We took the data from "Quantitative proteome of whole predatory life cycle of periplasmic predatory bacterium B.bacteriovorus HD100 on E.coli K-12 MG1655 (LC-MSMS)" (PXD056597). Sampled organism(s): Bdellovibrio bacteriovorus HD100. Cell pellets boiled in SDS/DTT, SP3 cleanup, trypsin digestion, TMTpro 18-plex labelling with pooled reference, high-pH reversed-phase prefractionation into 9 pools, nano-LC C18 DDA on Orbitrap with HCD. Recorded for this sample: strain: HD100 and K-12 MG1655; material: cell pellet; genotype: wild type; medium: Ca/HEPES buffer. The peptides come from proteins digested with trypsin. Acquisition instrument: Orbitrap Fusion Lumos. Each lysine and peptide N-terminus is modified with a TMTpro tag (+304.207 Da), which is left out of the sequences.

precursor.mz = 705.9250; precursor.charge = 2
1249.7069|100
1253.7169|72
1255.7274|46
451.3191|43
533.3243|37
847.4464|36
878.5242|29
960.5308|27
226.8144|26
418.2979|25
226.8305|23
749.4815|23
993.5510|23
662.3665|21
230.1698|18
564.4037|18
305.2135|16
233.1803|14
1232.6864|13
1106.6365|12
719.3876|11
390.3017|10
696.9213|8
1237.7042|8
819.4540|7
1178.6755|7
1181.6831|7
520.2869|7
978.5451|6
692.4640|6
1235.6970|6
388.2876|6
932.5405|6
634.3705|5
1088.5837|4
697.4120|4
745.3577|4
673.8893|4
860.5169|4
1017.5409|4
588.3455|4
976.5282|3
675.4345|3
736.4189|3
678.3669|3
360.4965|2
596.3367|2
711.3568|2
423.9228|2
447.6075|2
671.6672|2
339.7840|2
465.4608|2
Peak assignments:
y1 +K 451.3191
y2 +L 564.4037
y3 +Q 692.4640
y4 +G 749.4815
y5 +E 878.5242
y6 +D 993.5510
b1 +L 418.2979
b2 +D 533.3243
b3 +E 662.3665
b4 +G 719.3876
b5 +Q 847.4464
b6 +L 960.5308
y3-NH3 675.4345
y5-H2O 860.5169
y6-NH3 976.5282
a1 390.3017
a3 634.3705
a5 819.4540
a6 932.5405
precursor-H2O 2+ 696.9213
precursor-NH3 2+ 697.4120
tag ion 305.2135
Top hit: LDEGQLK
Certainty: near certain, 99%
PTMs: only the fixed ones; Elemental formula: C50[13C]14H109N11[15N]4O19; Theoretical neutral mass: 1409.8375 Da; Share of listed intensity explained: 47%; Backbone bonds with an ion: 6 of 6; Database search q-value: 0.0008; Protein: ABC-type transporter, ATP-binding protein (Bd0341, Q6MQW2); Precursor neutral mass: 1409.835 Da; Order not fixed by the main ion series: none